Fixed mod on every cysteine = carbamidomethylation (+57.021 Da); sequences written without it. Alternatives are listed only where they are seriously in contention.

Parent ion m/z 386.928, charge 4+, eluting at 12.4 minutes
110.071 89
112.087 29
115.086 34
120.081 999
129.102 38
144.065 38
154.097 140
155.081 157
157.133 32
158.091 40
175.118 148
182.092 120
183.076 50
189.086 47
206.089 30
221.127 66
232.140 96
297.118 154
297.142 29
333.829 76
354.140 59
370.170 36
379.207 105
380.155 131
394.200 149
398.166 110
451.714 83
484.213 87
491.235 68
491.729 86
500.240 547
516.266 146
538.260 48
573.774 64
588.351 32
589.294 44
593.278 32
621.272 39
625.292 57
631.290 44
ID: [-17.0265]-QADTFPDRDHFGR 0.99
Mods: cyclisation to pyroglutamate on the N-terminus
Theoretical neutral mass: 1543.6804 Da
Intensity explained: 71%
Bond coverage: 10 of 12
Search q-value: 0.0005
Organism: Mus musculus
Observed mass: 1543.683 Da
Interpreted peaks: 110.071 Imm-H, 112.087 Imm-R-NH3, 120.081 Imm-F, 155.081 a2, 158.091 y1-NH3, 175.118 y1, 183.076 b2, 232.140 y2, 333.829 y8+++, 379.207 y3, 394.200 y6++, 451.714 y7++, 484.213 int PDRD, 491.235 y8-H2O++, 491.729 y8-NH3++, 500.240 y8++, 516.266 y4, 573.774 y9++, 621.272 int PDRDH, 631.290 y5

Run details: In terms of species, the sample is from Mus musculus. Sample conditions: genotype: wild type; treatment: anti-MCCA antibody pull-down. Enzyme: trypsin. Fragmentation by HCD; spectra measured on Q Exactive.